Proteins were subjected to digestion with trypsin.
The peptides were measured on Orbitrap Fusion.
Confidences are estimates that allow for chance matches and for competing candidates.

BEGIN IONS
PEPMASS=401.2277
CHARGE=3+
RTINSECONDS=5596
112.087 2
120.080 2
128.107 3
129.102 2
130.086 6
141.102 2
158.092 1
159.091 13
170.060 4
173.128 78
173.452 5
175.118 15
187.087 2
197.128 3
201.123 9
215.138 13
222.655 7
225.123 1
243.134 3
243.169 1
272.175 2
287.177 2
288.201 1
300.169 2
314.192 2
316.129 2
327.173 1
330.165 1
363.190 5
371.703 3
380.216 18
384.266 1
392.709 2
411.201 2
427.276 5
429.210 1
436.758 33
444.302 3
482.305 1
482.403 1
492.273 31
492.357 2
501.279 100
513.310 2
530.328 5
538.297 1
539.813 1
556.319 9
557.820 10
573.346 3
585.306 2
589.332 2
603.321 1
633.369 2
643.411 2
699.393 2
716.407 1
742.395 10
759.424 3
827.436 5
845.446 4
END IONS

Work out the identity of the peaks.
175.118 y1, 444.302 y3, 222.655 y3^2, 573.346 y4, 287.177 y4^2, 759.424 y5, 380.216 y5^2, 436.758 y6^2, 501.279 y7^2, 557.820 y8^2, 201.123 b2, 330.165 b3, 158.092 y1-NH3, 314.192 y2-NH3, 427.276 y3-NH3, 556.319 y4-NH3, 742.395 y5-NH3, 371.703 y5-NH3^2, 492.273 y7-H2O^2, 173.128 a2, 215.138 internal LE-CO, 225.123 internal LE-H2O, 243.134 internal LE, 272.175 internal LW-CO, 300.169 internal LW, 316.129 internal WE, 411.201 internal ELW-H2O, 429.210 internal ELW, 112.087 immonium R-NH3, 159.091 immonium W

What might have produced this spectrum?
SLELWELRR
Confidence: confident, 99%

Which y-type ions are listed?
y1, y3, y4, y5, y6, y7 and y8.

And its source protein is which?
Nitrogenase component 1 (WMQ36_14445, A0ABV1D6Y9, Enterocloster hominis), residues 299 to 307.

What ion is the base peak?
That peak, m/z 501.279, is y7^2: the last 7 residues (ELWELRR), charge 2+.